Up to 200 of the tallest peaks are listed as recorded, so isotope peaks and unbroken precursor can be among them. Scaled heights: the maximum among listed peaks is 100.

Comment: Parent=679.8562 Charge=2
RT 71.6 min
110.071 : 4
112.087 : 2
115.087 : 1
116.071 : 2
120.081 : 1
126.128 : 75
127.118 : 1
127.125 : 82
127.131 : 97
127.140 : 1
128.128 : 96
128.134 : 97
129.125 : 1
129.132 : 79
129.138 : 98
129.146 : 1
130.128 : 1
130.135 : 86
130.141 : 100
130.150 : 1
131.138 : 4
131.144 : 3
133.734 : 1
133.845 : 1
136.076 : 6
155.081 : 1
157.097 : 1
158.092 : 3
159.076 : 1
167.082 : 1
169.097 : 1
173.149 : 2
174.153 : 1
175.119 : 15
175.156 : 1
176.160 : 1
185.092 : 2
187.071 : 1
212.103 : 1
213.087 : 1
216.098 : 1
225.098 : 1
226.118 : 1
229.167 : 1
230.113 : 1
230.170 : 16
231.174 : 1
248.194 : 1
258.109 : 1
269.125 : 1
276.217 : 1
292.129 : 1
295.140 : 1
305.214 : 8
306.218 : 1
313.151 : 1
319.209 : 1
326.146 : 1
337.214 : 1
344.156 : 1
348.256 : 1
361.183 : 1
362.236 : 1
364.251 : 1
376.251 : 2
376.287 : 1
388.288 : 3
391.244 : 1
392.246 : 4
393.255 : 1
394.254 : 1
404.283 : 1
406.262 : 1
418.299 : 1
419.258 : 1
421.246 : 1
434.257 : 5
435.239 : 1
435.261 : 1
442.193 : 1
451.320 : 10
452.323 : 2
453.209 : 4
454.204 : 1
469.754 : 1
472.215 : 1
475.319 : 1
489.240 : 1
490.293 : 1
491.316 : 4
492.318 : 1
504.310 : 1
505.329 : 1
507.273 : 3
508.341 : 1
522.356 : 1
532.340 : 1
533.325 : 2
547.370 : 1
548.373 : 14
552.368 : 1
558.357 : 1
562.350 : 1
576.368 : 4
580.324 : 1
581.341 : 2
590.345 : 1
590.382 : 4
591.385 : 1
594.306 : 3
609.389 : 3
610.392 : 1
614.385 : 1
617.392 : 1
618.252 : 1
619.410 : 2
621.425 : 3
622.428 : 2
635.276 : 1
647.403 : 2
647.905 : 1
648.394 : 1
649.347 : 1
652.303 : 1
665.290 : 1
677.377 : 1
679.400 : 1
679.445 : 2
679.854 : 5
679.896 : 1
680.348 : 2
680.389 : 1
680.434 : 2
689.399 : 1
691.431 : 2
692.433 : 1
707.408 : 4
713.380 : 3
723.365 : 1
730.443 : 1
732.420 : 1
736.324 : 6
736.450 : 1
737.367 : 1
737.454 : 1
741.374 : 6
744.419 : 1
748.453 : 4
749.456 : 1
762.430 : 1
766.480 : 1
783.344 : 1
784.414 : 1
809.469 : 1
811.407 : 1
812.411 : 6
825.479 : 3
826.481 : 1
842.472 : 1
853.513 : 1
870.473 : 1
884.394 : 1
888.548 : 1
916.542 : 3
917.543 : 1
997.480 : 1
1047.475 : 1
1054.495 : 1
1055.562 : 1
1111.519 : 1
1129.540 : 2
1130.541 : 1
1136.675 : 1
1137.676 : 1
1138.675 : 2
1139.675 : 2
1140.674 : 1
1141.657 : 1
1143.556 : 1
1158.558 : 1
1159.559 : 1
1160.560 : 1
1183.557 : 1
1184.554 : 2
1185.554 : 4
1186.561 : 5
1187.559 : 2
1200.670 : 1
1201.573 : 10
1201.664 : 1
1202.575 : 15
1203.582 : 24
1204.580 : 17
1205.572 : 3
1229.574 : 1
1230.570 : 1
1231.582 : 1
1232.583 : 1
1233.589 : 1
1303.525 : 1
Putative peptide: (+304.21)-GLTMYQGER (99%)
Chemical formula: C52[13C]7H96N14[15N]2O18S | Bonds covered: 7 of 8 | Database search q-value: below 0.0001 | Species: Homo sapiens | Observed mass: 1357.698 Da
Fragment assignments:
112.087 R-NH3 immonium
126.128 tag reporter
127.118 tag reporter
127.125 tag reporter
127.131 tag reporter
127.140 tag reporter
128.128 tag reporter
128.134 tag reporter
129.125 tag reporter
129.132 tag reporter
129.138 tag reporter
130.128 tag reporter
130.135 tag reporter
130.141 tag reporter
131.138 tag reporter
131.144 tag reporter
136.076 Y immonium
158.092 y1-NH3
175.119 y1
305.214 cleaved tag
306.218 cleaved tag 13C
344.156 y3-NH3
361.183 y3
362.236 b1
472.215 y4-NH3
475.319 b2
489.240 y4
548.373 a3
558.357 b3-H2O
576.368 b3
635.276 y5-NH3
652.303 y5
679.854 precursor 2+
689.399 b4-H2O
707.408 b4
783.344 y6
842.472 a5
870.473 b5
884.394 y7
997.480 y8
Likely also present: (+304.21)-SDSFAPK(+304.21) (2+, m/z 680.39): y1 451.320, b2 507.273, b3 594.306, y3 619.410, b4 741.374, y4 766.480, b5 812.411, y5 853.513

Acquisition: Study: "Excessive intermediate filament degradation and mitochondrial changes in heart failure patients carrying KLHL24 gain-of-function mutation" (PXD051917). The sample originates from Homo sapiens. The peptides come from proteins digested with trypsin. Fragmentation: HCD; instrument: Orbitrap Exploris 480.